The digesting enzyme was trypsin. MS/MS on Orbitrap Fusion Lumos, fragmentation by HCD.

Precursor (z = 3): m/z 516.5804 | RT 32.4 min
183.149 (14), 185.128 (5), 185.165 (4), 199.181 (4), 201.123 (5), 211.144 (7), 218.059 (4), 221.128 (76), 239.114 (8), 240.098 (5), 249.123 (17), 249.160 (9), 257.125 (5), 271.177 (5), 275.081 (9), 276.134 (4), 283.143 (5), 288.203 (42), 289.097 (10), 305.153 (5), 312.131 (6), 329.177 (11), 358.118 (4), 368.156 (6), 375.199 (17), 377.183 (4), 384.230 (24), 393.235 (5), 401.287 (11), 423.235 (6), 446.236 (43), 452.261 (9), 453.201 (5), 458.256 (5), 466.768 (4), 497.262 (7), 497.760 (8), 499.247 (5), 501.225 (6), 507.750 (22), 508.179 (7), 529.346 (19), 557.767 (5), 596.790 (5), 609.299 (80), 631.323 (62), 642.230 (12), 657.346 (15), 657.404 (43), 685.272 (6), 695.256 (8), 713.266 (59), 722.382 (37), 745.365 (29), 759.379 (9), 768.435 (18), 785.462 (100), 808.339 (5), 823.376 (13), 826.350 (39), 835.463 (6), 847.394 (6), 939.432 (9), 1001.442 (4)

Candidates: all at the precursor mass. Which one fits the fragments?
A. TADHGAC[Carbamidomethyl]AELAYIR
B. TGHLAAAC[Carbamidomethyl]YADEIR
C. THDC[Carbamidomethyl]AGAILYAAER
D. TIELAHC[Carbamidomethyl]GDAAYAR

Selected: C, THDC[Carbamidomethyl]AGAILYAAER. Counting the matched b and y ions gives 3 for A, 1 for B, 11 for C and 0 for D.

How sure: 99%
Annotated peaks:
* 239.114 = b2+
* 289.097 = int(C[Carbamidomethyl]AG)
* 305.153 = y5++
* 375.199 = y3+
* 446.236 = y4+
* 609.299 = y5+
* 642.230 = b6+
* 685.272 = a7+
* 695.256 = b7-H2O+
* 713.266 = b7+
* 722.382 = y6+
* 808.339 = b8-H2O+
* 826.350 = b8+
* 835.463 = y7+
* 939.432 = b9+
Likely co-fragmented peptide: TFQQQILR, 2+, precursor 517.29. Ions: b2+ 249.123, y2+ 288.203, b3+ 377.183, y3+ 401.287, y4+ 529.346, y5+ 657.404, y6+ 785.462